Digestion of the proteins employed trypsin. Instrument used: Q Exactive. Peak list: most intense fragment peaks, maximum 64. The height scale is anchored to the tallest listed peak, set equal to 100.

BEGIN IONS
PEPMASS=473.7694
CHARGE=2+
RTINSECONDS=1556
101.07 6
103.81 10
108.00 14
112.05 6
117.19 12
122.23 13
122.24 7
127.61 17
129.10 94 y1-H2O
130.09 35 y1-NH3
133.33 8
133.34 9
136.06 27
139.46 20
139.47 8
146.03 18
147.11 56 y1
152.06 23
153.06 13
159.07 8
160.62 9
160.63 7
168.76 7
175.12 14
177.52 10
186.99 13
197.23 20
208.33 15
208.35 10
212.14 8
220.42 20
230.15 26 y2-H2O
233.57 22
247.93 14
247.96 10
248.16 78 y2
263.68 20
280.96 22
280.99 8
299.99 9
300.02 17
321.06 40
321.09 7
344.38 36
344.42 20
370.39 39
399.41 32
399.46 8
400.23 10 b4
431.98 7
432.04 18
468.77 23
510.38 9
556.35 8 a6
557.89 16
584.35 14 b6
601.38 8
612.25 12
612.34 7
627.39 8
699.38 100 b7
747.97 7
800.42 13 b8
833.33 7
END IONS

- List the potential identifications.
  SGVRAIDTK
Confidence: secure, 98%

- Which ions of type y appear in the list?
  y1 and y2.

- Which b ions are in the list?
  b4, b6, b7 and b8.

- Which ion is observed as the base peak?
  m/z 699.38 is assigned as b7, that is, the first 7 residues (SGVRAID), charge 1+.